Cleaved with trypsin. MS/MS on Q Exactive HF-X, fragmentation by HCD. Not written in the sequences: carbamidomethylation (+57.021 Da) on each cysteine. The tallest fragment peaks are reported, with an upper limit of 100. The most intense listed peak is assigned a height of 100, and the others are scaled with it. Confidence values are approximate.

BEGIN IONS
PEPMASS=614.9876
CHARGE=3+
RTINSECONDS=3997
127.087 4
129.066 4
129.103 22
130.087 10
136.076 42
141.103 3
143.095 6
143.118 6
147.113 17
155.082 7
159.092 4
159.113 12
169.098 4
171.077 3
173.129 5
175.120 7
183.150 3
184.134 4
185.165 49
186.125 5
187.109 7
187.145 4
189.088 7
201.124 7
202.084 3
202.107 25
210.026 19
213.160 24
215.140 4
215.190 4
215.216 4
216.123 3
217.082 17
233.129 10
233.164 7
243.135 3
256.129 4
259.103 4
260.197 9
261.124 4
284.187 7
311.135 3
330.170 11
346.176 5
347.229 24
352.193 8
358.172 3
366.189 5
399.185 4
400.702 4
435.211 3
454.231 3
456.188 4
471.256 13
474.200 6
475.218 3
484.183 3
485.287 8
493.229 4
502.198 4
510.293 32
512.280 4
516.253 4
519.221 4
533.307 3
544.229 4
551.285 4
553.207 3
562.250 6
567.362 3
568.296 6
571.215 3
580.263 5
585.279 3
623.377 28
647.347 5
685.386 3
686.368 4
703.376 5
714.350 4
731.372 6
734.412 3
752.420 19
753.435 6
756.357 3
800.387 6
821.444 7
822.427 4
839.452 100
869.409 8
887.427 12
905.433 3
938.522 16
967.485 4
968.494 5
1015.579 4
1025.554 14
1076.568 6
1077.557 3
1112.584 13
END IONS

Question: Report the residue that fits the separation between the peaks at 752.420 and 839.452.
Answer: Measured gap 87.032 versus residue mass 87.032: a match to serine (S).

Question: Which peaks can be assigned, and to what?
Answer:
839.452  y7
185.165  a2
136.076  imm Y
510.293  y4
623.377  y5
213.160  b2
347.229  y3
129.103  y1-H2O
752.420  y6
147.113  y1
217.082  internal SE
938.522  y8
1025.554  y9
471.256  b5
1112.584  y10
887.427  b9-H2O
159.113  internal VS-CO
130.087  y1-NH3
233.129  internal PY-CO
260.197  y2
189.088  internal SE-CO
187.109  internal VS
201.124  internal SI
821.444  y7-H2O
155.082  internal GP
800.387  b8-H2O
731.372  b7
703.376  a7
173.129  internal SI-CO
259.103  internal SNG
493.229  internal SEIY
215.140  internal EI-CO
261.124  internal PY
551.285  b6-NH3
127.087  internal GP-CO
714.350  b7-NH3
169.098  internal VS-H2O
822.427  y7-NH3
243.135  internal EI
734.412  y6-H2O
454.231  b5-NH3
358.172  internal VSNG
202.084  internal SN
905.433  b9

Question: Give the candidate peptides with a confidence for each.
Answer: IVSNGPYSSVSEIYSIK (0.99)